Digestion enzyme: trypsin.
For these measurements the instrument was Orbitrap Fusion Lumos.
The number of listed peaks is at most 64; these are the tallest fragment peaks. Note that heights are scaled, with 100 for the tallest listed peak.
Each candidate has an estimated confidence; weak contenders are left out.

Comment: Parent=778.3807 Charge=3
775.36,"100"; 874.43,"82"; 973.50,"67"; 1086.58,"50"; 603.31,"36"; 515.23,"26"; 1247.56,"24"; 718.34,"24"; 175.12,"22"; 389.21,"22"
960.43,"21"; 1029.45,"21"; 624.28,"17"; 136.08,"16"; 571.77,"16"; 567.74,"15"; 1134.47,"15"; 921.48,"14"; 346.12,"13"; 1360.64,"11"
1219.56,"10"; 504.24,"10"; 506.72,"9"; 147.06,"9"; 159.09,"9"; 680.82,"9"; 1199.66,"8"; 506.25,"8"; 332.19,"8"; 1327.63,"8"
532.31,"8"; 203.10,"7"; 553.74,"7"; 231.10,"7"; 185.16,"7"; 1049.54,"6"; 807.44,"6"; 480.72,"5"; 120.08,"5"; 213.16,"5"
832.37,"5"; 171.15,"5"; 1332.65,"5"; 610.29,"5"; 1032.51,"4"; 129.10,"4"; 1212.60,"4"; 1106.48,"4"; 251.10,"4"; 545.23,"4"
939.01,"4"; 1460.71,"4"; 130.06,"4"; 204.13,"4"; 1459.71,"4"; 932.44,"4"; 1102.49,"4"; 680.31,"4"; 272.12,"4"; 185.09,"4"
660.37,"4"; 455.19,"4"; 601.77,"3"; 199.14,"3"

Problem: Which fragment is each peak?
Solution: 175.12 = y1+; 389.21 = y3+; 504.24 = y4+; 775.36 = y7+; 874.43 = y8+; 973.50 = y9+; 1086.58 = y10+; 1199.66 = y11+; 506.25 = b3+; 603.31 = b4+; 718.34 = b5+; 832.37 = b6+; 960.43 = b7+; 480.72 = b7++; 1134.47 = b8+; 567.74 = b8++; 1247.56 = b9+; 624.28 = b9++; 1360.64 = b10+; 680.82 = b10++; 1459.71 = b11+; 932.44 = a7+; 1106.48 = a8+; 1219.56 = a9+; 1332.65 = a10+; 171.15 = internal VV-CO; 185.16 = internal IV-CO; 199.14 = internal VV; 213.16 = internal IV; 272.12 = internal VGD; 455.19 = internal PDNQ; 136.08 = immonium Y; 159.09 = immonium W; 1460.71 = b11+ 13C

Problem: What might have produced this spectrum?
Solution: WYRPDNQC[Propionamide]IIVVGDVDVDR
Probability correct: 90%
Other contenders: n/a